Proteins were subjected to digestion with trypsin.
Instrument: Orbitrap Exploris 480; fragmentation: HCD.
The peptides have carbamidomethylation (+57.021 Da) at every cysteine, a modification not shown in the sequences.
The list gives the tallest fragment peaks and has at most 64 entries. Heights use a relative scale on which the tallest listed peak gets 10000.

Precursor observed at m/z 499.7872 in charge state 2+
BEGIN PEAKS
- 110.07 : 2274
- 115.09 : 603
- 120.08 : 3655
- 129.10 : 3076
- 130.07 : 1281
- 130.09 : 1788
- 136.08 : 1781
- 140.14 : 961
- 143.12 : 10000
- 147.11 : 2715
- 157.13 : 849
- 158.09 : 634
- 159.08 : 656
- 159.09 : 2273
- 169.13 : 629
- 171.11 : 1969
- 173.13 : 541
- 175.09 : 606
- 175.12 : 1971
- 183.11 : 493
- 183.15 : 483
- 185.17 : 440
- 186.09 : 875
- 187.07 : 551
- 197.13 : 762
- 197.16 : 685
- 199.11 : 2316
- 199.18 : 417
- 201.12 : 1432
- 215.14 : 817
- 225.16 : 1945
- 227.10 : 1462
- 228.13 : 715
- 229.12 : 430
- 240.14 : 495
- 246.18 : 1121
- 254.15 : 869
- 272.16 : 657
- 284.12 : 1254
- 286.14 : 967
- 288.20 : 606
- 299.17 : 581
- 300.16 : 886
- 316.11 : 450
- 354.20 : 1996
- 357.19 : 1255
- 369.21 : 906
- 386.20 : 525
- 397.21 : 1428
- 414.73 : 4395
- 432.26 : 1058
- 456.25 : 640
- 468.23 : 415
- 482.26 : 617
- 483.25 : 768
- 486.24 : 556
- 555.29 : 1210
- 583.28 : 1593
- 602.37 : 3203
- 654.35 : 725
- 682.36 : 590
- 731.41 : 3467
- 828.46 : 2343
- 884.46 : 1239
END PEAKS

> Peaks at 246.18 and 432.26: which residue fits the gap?
The difference is 186.08, which corresponds to tryptophan (W), residue mass 186.08.

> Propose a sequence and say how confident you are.
GIPEGLWVK
Certainty: confident, 99%

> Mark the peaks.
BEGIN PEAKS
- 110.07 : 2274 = unassigned
- 115.09 : 603 = unassigned
- 120.08 : 3655 = unassigned
- 129.10 : 3076 = y(1)-H2O
- 130.07 : 1281 = unassigned
- 130.09 : 1788 = y(1)-NH3
- 136.08 : 1781 = unassigned
- 140.14 : 961 = unassigned
- 143.12 : 10000 = a(2)
- 147.11 : 2715 = y(1)
- 157.13 : 849 = unassigned
- 158.09 : 634 = unassigned
- 159.08 : 656 = internal-EG-CO
- 159.09 : 2273 = imm. W
- 169.13 : 629 = unassigned
- 171.11 : 1969 = b(2)
- 173.13 : 541 = unassigned
- 175.09 : 606 = unassigned
- 175.12 : 1971 = unassigned
- 183.11 : 493 = unassigned
- 183.15 : 483 = unassigned
- 185.17 : 440 = unassigned
- 186.09 : 875 = unassigned
- 187.07 : 551 = internal-EG
- 197.13 : 762 = unassigned
- 197.16 : 685 = unassigned
- 199.11 : 2316 = internal-PE-CO
- 199.18 : 417 = unassigned
- 201.12 : 1432 = unassigned
- 215.14 : 817 = unassigned
- 225.16 : 1945 = unassigned
- 227.10 : 1462 = internal-PE
- 228.13 : 715 = unassigned
- 229.12 : 430 = unassigned
- 240.14 : 495 = unassigned
- 246.18 : 1121 = y(2)
- 254.15 : 869 = unassigned
- 272.16 : 657 = unassigned
- 284.12 : 1254 = internal-PEG
- 286.14 : 967 = unassigned
- 288.20 : 606 = unassigned
- 299.17 : 581 = unassigned
- 300.16 : 886 = internal-EGL
- 316.11 : 450 = unassigned
- 354.20 : 1996 = unassigned
- 357.19 : 1255 = internal-GLW
- 369.21 : 906 = a(4)
- 386.20 : 525 = unassigned
- 397.21 : 1428 = b(4)
- 414.73 : 4395 = y(7)++
- 432.26 : 1058 = y(3)
- 456.25 : 640 = unassigned
- 468.23 : 415 = unassigned
- 482.26 : 617 = unassigned
- 483.25 : 768 = unassigned
- 486.24 : 556 = internal-EGLW
- 555.29 : 1210 = unassigned
- 583.28 : 1593 = unassigned
- 602.37 : 3203 = y(5)
- 654.35 : 725 = unassigned
- 682.36 : 590 = internal-PEGLWV
- 731.41 : 3467 = y(6)
- 828.46 : 2343 = y(7)
- 884.46 : 1239 = unassigned
END PEAKS

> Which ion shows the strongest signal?
At m/z 143.12 the ion is a(2), which denotes the first 2 residues (GI), charge 1+, minus CO.

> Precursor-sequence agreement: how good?
+0.2 ppm, based on a calculated m/z of 499.7871.

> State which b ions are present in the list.
b2 and b4.

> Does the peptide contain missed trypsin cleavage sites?
Zero missed sites.